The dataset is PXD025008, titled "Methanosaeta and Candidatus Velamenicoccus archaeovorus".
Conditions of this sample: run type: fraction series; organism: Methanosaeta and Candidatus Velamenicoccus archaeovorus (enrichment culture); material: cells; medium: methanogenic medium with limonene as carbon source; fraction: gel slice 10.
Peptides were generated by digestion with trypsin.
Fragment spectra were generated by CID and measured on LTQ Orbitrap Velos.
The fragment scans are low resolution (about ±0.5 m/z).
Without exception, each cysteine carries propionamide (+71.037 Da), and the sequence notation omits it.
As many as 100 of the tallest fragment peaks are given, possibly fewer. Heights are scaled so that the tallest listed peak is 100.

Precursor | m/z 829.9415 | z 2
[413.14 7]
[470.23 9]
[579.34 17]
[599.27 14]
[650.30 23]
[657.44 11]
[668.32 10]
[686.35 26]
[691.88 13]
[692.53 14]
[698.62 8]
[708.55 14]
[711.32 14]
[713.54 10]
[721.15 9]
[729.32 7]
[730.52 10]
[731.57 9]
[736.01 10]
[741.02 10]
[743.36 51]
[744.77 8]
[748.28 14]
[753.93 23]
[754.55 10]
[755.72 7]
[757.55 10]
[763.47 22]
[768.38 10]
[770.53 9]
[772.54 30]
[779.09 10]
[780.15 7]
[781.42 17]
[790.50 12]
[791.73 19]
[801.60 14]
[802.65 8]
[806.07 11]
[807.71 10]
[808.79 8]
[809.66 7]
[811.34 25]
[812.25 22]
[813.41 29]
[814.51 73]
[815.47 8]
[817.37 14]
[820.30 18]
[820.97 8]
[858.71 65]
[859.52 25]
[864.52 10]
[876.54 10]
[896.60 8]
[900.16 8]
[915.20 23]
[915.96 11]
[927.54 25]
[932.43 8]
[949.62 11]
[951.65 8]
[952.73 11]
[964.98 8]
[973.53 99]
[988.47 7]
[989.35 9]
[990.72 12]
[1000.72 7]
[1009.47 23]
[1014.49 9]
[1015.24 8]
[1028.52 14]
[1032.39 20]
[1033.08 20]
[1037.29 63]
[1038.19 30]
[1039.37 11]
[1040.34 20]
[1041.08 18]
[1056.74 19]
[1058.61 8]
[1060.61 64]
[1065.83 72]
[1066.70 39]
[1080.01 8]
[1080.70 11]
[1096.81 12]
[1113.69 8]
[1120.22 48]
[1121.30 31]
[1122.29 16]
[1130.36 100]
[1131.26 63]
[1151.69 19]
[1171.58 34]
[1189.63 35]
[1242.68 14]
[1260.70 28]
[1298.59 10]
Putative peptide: AVEVAESPIIAAFDAR 0.99
Mods: none | Formula: C74H119N19O24 | Matched intensity: 22% | Cleavages seen: 9 of 15
What each peak is: 470.23 b5+, 579.34 y5+, 599.27 b6+, 650.30 y6+, 668.32 b7-H2O+, 686.35 b7+, 763.47 y7+, 820.97 precursor-H2O++, 876.54 y8+, 896.60 b9+, 973.53 y9+, 1009.47 b10+, 1060.61 y10+, 1080.70 b11+, 1151.69 b12+, 1189.63 y11+, 1242.68 y12-H2O+, 1260.70 y12+